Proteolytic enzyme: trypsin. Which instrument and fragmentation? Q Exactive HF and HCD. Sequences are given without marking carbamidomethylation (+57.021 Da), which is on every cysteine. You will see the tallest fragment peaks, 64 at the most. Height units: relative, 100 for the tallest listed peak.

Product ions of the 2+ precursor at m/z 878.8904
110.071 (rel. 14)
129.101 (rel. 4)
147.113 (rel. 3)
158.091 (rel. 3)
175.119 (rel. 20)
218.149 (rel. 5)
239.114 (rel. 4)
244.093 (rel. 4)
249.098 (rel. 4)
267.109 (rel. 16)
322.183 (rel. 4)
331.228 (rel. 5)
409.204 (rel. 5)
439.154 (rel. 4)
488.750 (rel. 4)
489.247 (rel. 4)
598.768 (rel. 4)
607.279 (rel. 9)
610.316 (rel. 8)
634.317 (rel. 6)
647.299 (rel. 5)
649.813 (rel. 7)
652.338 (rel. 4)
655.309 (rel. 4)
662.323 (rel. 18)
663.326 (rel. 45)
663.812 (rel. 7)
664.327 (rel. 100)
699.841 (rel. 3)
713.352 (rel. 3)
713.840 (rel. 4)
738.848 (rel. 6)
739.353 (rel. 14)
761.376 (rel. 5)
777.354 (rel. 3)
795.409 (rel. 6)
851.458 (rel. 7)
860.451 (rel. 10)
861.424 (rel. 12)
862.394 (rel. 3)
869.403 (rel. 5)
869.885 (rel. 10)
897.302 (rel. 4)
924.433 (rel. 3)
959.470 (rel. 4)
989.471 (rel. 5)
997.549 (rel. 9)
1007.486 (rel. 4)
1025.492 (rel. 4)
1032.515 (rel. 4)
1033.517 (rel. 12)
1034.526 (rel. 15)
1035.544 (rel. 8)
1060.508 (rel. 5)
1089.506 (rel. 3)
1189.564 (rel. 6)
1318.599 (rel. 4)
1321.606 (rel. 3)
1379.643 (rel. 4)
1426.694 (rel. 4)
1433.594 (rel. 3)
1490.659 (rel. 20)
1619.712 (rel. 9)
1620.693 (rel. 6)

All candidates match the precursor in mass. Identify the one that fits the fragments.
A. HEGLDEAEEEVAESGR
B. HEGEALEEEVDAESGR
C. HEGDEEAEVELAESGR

(C)

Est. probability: 0.99
Matched peaks:
110.071	immonium H
158.091	y1-NH3
175.119	y1
239.114	a2
249.098	b2-H2O
267.109	b2
439.154	b4
761.376	y7
860.451	y8
869.885	p-H2O²⁺
989.471	y9
1060.508	y10
1189.564	y11
1318.599	y12
1490.659	y14
1619.712	y15